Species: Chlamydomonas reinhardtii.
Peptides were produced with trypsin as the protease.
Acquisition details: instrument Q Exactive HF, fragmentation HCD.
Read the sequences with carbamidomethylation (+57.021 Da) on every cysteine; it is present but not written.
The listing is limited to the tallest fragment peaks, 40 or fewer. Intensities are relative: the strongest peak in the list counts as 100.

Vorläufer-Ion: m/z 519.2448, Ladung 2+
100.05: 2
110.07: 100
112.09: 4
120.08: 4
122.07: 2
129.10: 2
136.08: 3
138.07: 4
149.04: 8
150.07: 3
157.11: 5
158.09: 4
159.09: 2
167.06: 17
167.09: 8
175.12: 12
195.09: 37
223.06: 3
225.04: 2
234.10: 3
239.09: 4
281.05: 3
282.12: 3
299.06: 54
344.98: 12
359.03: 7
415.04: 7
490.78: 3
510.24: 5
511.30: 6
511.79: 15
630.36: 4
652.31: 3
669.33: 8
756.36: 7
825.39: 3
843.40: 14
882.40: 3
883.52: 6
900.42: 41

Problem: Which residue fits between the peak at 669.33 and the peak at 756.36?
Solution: The spacing of 87.03 matches serine (S), whose residue mass is 87.03.

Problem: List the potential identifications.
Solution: HGSSPYSFR (near certain, 99%)

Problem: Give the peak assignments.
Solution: 110.07: Imm-H, 112.09: Imm-R-NH3, 120.08: Imm-F, 136.08: Imm-Y, 157.11: y1-H2O+, 158.09: y1-NH3+, 167.09: a2+, 175.12: y1+, 195.09: b2+, 282.12: b3+, 510.24: p-H2O++, 652.31: y5-NH3+, 669.33: y5+, 756.36: y6+, 825.39: y7-H2O+, 843.40: y7+, 900.42: y8+

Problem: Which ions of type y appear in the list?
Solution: y1, y5, y6, y7 and y8.